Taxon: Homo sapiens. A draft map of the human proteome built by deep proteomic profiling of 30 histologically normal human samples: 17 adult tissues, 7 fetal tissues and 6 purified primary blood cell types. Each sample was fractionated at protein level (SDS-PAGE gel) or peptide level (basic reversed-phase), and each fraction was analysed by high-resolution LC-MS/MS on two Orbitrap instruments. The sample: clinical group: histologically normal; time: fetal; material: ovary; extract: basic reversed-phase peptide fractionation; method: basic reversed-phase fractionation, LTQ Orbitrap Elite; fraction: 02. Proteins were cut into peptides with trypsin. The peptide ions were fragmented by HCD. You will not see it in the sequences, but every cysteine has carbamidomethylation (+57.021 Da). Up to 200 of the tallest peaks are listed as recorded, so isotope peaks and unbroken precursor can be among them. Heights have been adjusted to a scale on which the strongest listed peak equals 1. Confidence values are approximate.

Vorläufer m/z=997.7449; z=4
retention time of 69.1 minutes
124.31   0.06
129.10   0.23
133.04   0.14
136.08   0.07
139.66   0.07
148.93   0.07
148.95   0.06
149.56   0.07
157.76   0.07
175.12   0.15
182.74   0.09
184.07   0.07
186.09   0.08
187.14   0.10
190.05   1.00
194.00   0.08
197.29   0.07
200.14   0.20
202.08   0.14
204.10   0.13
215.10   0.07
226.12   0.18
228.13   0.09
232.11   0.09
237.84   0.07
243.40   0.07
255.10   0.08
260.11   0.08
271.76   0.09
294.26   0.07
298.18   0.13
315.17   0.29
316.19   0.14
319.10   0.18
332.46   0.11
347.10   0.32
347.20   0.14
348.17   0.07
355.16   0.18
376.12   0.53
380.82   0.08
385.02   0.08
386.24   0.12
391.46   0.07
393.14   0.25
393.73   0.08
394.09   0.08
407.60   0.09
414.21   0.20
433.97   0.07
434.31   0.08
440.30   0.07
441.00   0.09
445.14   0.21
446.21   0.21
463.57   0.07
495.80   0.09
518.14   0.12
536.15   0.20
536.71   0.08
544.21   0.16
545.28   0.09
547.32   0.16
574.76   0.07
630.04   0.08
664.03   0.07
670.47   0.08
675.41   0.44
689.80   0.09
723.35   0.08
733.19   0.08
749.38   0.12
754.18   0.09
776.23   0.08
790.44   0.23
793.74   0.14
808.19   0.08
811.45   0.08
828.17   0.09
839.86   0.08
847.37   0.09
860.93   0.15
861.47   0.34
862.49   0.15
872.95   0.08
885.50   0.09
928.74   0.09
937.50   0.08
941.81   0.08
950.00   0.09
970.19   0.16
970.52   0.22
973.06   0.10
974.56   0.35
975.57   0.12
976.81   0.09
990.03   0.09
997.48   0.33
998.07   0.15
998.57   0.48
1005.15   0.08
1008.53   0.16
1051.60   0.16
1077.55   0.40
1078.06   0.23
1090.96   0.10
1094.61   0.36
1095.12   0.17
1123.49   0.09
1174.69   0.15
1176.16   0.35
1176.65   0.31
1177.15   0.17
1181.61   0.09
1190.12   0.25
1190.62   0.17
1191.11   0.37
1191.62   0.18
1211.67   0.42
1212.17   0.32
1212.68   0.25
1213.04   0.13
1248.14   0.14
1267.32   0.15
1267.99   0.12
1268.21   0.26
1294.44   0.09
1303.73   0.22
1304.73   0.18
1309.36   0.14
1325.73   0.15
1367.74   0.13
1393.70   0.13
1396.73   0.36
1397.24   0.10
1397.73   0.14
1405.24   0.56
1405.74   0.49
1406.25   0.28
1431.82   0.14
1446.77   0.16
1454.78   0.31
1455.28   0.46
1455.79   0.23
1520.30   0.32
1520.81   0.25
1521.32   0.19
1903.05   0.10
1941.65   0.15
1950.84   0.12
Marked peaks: {"133.04": "immonium C(cam)", "136.08": "immonium Y", "175.12": "y1", "184.07": "internal SN-H2O", "190.05": "b1", "200.14": "internal NL-CO", "202.08": "internal SN", "228.13": "internal NL", "232.11": "internal CV-CO", "255.10": "b2-CH4SO", "260.11": "internal CV", "315.17": "internal SNL", "319.10": "b2", "347.10": "internal EGC", "347.20": "y3", "376.12": "b3", "386.24": "internal SGKL", "446.21": "internal SNLM", "518.14": "b4-H2O", "536.15": "b4", "547.32": "y5", "675.41": "y6", "790.44": "y7", "861.47": "y8", "970.19": "y26+++", "970.52": "y26+++ isotope", "974.56": "y9", "975.57": "y9 isotope", "1094.61": "y20++", "1095.12": "y20++ isotope", "1174.69": "y11", "1176.16": "y21++", "1211.67": "y22++", "1212.17": "y22++ isotope", "1212.68": "y22++ 2nd isotope", "1268.21": "y23++", "1303.73": "y12", "1304.73": "y12 isotope", "1396.73": "y25-NH3++", "1397.24": "y25-NH3++ isotope", "1397.73": "y25-NH3++ 2nd isotope", "1405.24": "y25++", "1405.74": "y25++ isotope", "1406.25": "y25++ 2nd isotope", "1431.82": "y13", "1454.78": "y26++", "1455.28": "y26++ isotope", "1520.30": "y27++", "1520.81": "y27++ isotope", "1521.32": "y27++ 2nd isotope"}
Leading candidate: (ac)-M(ox)EGCVSNLMVCNLAYSGKLEELKESILADKSLATR
Estimated confidence: 99%
Error: +1.1 ppm
Matched intensity: 50%
From protein: 26S proteasome non-ATPase regulatory subunit 10 (PSMD10, O75832)
Residues: 1-35
Taxon: Homo sapiens
Precursor neutral mass: 3986.950 Da